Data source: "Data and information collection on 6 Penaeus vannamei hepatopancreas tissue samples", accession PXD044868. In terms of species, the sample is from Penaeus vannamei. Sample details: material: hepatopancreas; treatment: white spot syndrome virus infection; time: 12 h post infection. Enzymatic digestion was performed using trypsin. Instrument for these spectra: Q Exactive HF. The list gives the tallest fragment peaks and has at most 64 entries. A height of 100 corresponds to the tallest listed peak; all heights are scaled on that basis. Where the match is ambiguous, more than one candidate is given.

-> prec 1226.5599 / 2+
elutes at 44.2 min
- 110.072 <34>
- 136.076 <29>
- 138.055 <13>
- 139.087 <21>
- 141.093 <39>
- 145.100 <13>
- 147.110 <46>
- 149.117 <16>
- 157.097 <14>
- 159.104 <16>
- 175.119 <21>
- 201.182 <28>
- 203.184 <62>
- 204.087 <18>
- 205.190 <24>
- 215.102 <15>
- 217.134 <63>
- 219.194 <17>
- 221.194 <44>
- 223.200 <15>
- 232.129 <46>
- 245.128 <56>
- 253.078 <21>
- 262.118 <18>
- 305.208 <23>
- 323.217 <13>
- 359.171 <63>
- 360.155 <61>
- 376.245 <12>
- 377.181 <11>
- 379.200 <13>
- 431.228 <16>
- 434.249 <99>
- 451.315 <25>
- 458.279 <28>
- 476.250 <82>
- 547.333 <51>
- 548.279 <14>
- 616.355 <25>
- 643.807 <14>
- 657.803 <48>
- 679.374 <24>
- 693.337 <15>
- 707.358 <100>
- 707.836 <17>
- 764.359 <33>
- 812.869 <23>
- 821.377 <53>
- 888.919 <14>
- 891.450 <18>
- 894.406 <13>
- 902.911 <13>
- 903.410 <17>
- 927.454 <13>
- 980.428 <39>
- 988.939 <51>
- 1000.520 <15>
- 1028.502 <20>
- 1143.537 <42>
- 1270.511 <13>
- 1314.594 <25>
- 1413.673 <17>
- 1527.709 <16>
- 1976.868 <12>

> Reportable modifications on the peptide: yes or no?
Yes, list an iTRAQ 8-plex tag on the N-terminus and carbamidomethylation on C3.

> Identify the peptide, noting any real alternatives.
(+304.21)-ELC(+57.02)PSHDGNVNNYGDPFNV
Assignment confidence: 0.99

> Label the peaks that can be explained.
immonium H at 110.07 | immonium Y at 136.08 | y2-NH3 at 215.10 | int(PF-CO) at 217.13 | y2 at 232.13 | int(PF) at 245.13 | int(FN) at 262.12 | int(PFN) at 359.17 | int(DPF) at 360.16 | y3 at 379.20 | b1 at 434.25 | y4 at 476.25 | b2 at 547.33 | b9²⁺ at 657.80 | a3 at 679.37 | b3 at 707.36 | b11²⁺ at 764.36 | b12-NH3²⁺ at 812.87 | b12²⁺ at 821.38 | b5 at 891.45 | b13-NH3²⁺ at 894.41 | b13²⁺ at 902.91 | b13²⁺ iso1 at 903.41 | b15-NH3²⁺ at 980.43 | b15²⁺ at 988.94 | a6 at 1000.52 | b6 at 1028.50 | b7 at 1143.54 | b9 at 1314.59 | b10 at 1413.67 | b11 at 1527.71 | b15 at 1976.87